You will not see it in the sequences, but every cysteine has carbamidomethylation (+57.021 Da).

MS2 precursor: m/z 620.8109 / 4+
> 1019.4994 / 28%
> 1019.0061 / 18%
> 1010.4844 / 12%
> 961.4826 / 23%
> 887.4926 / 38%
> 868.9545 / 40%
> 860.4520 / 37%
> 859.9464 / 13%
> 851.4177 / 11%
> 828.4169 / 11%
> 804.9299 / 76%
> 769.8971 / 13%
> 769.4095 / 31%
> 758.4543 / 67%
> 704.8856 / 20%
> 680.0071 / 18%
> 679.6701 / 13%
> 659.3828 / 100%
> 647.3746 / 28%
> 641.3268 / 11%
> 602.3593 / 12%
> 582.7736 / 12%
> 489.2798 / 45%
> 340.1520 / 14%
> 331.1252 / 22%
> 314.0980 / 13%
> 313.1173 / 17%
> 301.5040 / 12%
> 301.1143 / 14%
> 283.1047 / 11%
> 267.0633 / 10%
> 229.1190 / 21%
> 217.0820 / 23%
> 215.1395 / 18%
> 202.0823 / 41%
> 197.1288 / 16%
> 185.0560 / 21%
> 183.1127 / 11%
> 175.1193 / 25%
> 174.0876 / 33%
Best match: NSELDGQQAEDRLHEVGITVNR, 99%
Formula: C101H166N34O39 | Calculated monoisotopic mass: 2479.2051 Da | Mass error: +3.8 ppm | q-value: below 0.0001 | Organism: Streptomyces peucetius | Neutral mass: 2479.214 Da | Order not shown by the fragments: N1-S2, G6-Q7, R12-H14, T19-N21
Fragment annotation: 174.0876 -> a2+, 175.1193 -> y1+, 185.0560 -> b2-NH3+, 197.1288 -> internal IT-H2O, 202.0823 -> b2+, 215.1395 -> internal IT, 217.0820 -> internal SE, 229.1190 -> internal LD, 301.1143 -> internal DGQ, 313.1173 -> b3-H2O+, 314.0980 -> b3-NH3+, 331.1252 -> b3+, 489.2798 -> y4+, 602.3593 -> y5+, 641.3268 -> y17+++, 647.3746 -> y11++, 659.3828 -> y6+, 679.6701 -> y18+++, 680.0071 -> y18+++ isotope, 704.8856 -> y12++, 758.4543 -> y7+, 769.4095 -> y13++, 804.9299 -> y14++, 859.9464 -> y15-H2O++, 860.4520 -> y15-NH3++, 868.9545 -> y15++, 887.4926 -> y8+, 961.4826 -> y17++, 1010.4844 -> y18-NH3++, 1019.0061 -> y18++, 1019.4994 -> y18++ isotope

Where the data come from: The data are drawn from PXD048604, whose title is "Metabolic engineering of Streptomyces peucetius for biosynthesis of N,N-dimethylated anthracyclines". The sample comes from Streptomyces peucetius subsp. caesius. Proteins were subjected to digestion with trypsin. MS instrument: Q Exactive HF | fragmentation: HCD.